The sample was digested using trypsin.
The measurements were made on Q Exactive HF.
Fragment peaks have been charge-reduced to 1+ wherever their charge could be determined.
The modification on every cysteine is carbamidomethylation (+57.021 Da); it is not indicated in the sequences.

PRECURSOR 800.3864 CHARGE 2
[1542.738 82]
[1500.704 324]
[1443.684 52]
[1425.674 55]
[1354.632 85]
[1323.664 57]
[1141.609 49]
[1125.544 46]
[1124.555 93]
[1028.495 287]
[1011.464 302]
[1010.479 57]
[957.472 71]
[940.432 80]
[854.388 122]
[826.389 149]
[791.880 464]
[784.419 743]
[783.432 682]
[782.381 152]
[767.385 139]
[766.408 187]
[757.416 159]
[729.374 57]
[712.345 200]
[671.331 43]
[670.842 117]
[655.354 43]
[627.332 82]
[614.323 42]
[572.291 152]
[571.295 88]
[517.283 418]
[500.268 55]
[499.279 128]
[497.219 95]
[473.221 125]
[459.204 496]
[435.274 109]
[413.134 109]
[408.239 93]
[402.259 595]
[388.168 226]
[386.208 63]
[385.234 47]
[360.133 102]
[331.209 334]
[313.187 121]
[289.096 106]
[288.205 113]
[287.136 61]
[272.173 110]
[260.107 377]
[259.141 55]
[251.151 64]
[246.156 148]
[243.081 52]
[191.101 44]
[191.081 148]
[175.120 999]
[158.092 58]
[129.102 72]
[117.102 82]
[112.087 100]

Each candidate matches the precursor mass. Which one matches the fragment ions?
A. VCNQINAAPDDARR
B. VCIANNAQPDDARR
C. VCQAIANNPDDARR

Option: C; peptide: VCQAIANNPDDARR.

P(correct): 99%
Fragment matches: 112.087 (immonium R-NH3) | 158.092 (y1-NH3) | 175.120 (y1) | 260.107 (b2) | 289.096 (internal CQ) | 313.187 (internal QAI) | 360.133 (internal CQA) | 385.234 (y3-NH3) | 388.168 (b3) | 402.259 (y3) | 459.204 (b4) | 473.221 (internal CQAI) | 499.279 (y4-H2O) | 500.268 (y4-NH3) | 517.283 (y4) | 571.295 (y10 2+) | 572.291 (b5) | 670.842 (y12 2+) | 712.345 (y6-NH3) | 729.374 (y6) | 791.880 (precursor-NH3 2+) | 826.389 (y7-NH3) | 854.388 (b8-NH3) | 940.432 (y8-NH3) | 957.472 (y8) | 1010.479 (y9-H2O) | 1011.464 (y9-NH3) | 1028.495 (y9) | 1124.555 (y10-NH3) | 1323.664 (y12-NH3) | 1425.674 (b13) | 1500.704 (y13)